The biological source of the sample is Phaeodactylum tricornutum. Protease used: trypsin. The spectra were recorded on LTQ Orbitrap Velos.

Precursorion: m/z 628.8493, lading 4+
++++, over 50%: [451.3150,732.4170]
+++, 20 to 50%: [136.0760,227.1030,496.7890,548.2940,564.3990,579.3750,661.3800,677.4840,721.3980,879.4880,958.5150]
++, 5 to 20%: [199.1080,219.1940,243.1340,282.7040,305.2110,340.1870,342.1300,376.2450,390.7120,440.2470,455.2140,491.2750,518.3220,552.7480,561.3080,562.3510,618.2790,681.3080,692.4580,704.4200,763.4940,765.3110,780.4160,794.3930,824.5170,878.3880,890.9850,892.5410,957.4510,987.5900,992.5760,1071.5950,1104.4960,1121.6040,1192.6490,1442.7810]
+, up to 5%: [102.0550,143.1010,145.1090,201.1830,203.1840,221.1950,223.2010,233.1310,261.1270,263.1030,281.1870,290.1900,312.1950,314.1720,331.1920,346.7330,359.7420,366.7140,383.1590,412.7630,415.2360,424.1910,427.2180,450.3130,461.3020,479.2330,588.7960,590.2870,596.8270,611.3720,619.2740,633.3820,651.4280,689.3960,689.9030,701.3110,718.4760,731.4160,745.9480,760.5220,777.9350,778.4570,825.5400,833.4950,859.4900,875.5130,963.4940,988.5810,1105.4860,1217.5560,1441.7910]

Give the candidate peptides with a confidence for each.
- [iTRAQ8plex]-AN[Deamidated]GLAPEIPEDLYM[Oxidation]LIK[iTRAQ8plex] (near certain, 99%)

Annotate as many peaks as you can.
102.0550,imm. E
136.0760,imm. Y
199.1080,internal-PE-CO
227.1030,internal-PE
233.1310,internal-M[Oxidation]L-CO
243.1340,internal-EI
261.1270,internal-M[Oxidation]L
282.7040,y2(2+)
305.2110,whole tag
340.1870,internal-PEI
342.1300,internal-PED
376.2450,b1
412.7630,y4(2+)
424.1910,internal-LYM[Oxidation]
451.3150,y1
455.2140,internal-IPED
491.2750,b2
548.2940,b3
564.3990,y2
618.2790,internal-PEDLY
633.3820,a4
661.3800,b4
677.4840,y3
681.3080,internal-PEIPED
689.3960,y9-CH4SO(2+)
689.9030,y9-CH4SO(2+)+i
704.4200,a5
721.3980,y9(2+)
732.4170,b5
760.5220,y4-CH4SO
765.3110,internal-PEDLYM[Oxidation]
777.9350,y10(2+)
824.5170,y4
890.9850,y12(2+)
958.5150,b7
987.5900,y5
1071.5950,b8
1441.7910,y9